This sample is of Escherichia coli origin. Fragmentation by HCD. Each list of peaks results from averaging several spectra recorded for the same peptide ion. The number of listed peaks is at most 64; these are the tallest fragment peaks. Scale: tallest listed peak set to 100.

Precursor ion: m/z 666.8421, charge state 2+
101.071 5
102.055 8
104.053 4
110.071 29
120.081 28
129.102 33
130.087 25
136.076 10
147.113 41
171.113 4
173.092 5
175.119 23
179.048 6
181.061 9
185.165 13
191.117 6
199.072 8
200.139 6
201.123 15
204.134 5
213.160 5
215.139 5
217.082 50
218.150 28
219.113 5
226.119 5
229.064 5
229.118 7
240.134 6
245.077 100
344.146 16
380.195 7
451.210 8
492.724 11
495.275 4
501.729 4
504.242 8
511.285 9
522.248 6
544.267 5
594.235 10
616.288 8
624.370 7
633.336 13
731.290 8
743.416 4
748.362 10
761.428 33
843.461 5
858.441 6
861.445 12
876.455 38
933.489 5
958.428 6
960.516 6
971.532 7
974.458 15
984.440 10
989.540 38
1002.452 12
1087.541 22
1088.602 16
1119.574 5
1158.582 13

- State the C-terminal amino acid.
  Lysine (K).

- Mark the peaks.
  147.113 is y1 +K, 218.150 is y2 +A, 876.455 is y8, 989.540 is y9 +I, 495.275 is y9^2, 1088.602 is y10 +V, 245.077 is b2 +DE, 344.146 is b3 +V, 594.235 is b5 +ID[Cation:Na], 451.210 is b8^2 +HLG, 1002.452 is b9 +T, 501.729 is b9^2, 129.102 is y1-H2O, 130.087 is y1-NH3, 200.139 is y2-H2O, 201.123 is y2-NH3, 858.441 is y8-H2O, 971.532 is y9-H2O, 984.440 is b9-H2O, 492.724 is b9-H2O^2, 217.082 is a2, 974.458 is a9, 171.113 is int LG, 185.165 is int VI-CO, 213.160 is int VI, 215.139 is int TI, 229.118 is int EV, 102.055 is immonium E, 110.071 is immonium H

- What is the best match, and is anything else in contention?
  DEVIDHLGTIAK plus a sodium ion in place of a proton (+21.982 Da), site not determined [99%]

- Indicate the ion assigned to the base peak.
  It is b2 at m/z 245.077: the first 2 residues (DE), charge 1+.

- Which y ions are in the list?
  y1, y2, y8, y9 and y10.

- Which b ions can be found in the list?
  b2, b3, b5, b8 and b9.

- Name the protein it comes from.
  Chaperone protein HtpG (htpG, P0A6Z3), residues 88 to 99.